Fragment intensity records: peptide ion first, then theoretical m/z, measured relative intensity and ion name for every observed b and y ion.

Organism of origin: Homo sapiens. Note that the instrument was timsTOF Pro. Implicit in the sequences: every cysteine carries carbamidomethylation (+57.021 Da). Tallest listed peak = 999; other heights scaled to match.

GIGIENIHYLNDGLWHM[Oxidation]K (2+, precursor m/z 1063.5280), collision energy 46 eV
228.134	918	b3+
294.148	558	y2+
341.218	337	b4+
431.207	639	y3+
584.304	999	b6+
617.286	430	y4+
697.388	616	b7+
730.370	314	y5+
787.392	651	y6+
834.447	523	b8+
902.419	558	y7+
997.510	476	b9+
1016.462	244	y8+
1110.594	244	b10+
1129.546	476	y9+
1292.609	116	y10+
1339.664	488	b12+
1429.668	314	y11+

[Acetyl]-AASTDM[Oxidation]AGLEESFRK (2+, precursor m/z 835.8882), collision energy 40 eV
272.124	278	b3+
303.214	788	y2+
373.172	311	b4+
450.282	416	y3+
488.199	466	b5+
537.314	999	y4+
635.234	266	b6+
666.357	633	y5+
706.271	605	b7+
763.293	361	b8+
795.400	272	y6+
876.377	61	b9+
908.484	311	y7+
965.505	539	y8+
1036.542	266	y9+
1183.578	117	y10+
1298.604	383	y11+
1399.652	294	y12+
1524.663	55	b14+

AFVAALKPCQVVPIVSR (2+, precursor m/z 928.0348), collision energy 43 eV
318.181	94	b3+
361.219	539	y3+
389.218	601	b4+
460.255	648	b5+
474.303	531	y4+
571.356	999	y5+
573.340	460	b6+
670.425	86	y6+
701.434	554	b7+
1057.582	320	y9+
1154.635	562	y10+
1185.645	211	b11+
1282.730	297	y11+
1284.713	94	b12+
1395.814	312	y12+

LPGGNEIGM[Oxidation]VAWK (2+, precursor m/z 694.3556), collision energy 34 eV
211.144	603	b2+
268.166	573	b3+
333.192	999	y2+
404.229	457	y3+
439.230	262	b5+
503.298	286	y4+
568.273	280	b6+
650.333	61	y5+
681.357	639	b7+
707.354	402	y6+
738.378	408	b8+
820.439	341	y7+
885.413	128	b9+
949.481	512	y8+
984.482	274	b10+
1055.519	128	b11+
1120.546	469	y10+
1177.567	323	y11+
1241.598	140	b12+

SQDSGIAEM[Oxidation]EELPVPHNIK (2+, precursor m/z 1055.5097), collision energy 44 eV
475.178	696	b5+
511.299	333	y4+
588.262	225	b6+
608.352	999	y5+
659.299	676	b7+
788.342	685	b8+
804.473	421	y7+
917.557	450	y8+
1046.599	206	y9+
1064.420	98	b10+
1306.547	480	b12+
1502.668	294	b14+
1522.757	401	y13+

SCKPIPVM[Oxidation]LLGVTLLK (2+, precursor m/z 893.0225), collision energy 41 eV
248.070	237	b2+
260.197	851	y2+
373.281	514	y3+
376.165	534	b3+
473.218	653	b4+
474.329	673	y4+
573.397	356	y5+
586.302	999	b5+
630.419	692	y6+
683.354	376	b6+
743.503	247	y7+
782.423	326	b7+
856.587	386	y8+
1155.626	326	b10+
1199.743	801	y11+
1409.880	267	y13+